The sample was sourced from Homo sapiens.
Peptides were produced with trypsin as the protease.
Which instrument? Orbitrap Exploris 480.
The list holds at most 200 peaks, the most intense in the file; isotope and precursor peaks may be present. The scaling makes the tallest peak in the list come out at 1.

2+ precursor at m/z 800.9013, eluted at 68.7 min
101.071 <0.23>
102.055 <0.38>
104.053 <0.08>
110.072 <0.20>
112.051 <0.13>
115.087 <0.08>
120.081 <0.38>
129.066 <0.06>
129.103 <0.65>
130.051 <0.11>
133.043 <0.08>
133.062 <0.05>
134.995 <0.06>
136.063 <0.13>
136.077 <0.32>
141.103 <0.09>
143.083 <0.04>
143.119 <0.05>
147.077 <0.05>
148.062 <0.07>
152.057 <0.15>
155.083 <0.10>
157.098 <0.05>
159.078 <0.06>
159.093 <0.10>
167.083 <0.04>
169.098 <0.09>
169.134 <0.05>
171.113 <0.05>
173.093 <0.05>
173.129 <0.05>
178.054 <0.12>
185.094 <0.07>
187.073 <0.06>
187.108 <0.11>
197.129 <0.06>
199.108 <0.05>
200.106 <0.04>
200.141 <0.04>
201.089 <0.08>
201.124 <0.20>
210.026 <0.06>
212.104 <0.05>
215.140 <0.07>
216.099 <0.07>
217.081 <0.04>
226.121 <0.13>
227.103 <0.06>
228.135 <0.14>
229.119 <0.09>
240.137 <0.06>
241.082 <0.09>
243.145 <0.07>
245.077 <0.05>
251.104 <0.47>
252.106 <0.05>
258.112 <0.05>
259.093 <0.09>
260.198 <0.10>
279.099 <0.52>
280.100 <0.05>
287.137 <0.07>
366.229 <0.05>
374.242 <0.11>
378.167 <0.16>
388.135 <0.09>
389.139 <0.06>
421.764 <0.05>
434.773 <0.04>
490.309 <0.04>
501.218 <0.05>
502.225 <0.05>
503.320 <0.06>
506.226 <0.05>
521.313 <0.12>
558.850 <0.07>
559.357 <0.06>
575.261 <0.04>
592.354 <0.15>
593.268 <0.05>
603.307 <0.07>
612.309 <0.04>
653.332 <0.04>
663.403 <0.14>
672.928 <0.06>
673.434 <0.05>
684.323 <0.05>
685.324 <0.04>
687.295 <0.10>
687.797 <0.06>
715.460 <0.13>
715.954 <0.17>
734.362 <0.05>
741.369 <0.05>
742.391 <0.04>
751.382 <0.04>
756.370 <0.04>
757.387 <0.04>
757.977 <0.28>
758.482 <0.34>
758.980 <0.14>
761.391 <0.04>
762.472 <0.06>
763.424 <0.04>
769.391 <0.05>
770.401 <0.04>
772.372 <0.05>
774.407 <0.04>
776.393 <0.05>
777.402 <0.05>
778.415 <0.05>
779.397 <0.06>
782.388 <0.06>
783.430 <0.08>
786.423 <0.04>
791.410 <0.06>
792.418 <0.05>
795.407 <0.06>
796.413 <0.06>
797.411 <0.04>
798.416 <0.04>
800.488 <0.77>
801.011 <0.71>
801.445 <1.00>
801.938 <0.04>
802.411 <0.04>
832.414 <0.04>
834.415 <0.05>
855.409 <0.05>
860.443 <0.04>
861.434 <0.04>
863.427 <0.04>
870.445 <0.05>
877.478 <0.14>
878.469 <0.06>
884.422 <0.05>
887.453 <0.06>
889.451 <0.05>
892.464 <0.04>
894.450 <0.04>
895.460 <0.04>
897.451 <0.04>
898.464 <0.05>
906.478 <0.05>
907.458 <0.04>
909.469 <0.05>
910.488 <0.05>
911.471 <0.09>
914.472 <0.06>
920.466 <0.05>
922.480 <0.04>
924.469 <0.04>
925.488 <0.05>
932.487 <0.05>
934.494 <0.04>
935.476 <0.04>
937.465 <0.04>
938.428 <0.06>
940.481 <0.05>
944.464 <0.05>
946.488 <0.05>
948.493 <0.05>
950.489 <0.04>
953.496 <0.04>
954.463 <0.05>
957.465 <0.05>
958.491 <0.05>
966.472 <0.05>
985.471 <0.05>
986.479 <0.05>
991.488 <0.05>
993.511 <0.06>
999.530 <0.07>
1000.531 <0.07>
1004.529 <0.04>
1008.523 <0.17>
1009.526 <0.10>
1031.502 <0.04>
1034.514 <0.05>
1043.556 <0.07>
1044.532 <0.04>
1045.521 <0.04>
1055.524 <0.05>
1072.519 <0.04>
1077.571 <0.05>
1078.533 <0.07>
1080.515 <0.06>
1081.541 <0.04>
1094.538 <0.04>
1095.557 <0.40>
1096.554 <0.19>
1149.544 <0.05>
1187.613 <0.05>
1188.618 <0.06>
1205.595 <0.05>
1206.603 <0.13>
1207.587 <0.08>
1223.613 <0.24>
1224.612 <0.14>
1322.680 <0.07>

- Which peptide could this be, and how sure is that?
  DYVQSMDVAAFNKI 99%

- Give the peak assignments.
  101.071 Imm-Q | 104.053 Imm-M | 120.081 Imm-F | 136.077 Imm-Y | 251.104 a2 | 252.106 a2 M+1 | 260.198 y2 | 279.099 b2 | 280.100 b2 M+1 | 374.242 y3 | 378.167 b3 | 506.226 b4 | 521.313 y4 | 592.354 y5 | 603.307 y11-H2O^2 | 612.309 y11^2 | 653.332 y12-NH3^2 | 877.478 y8 | 991.488 y9-NH3 | 1008.523 y9 | 1009.526 y9 M+1 | 1078.533 y10-NH3 | 1095.557 y10 | 1096.554 y10 M+1 | 1205.595 y11-H2O | 1223.613 y11 | 1224.612 y11 M+1 | 1322.680 y12

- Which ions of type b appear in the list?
  b2, b3 and b4.

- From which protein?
  Elongation factor 1-beta (EEF1B2, P24534), residues 212 to 225.

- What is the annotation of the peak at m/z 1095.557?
  Ion: y10. m/z: 1095.557. Corresponds to the last 10 residues (SMDVAAFNKI), charge 1+.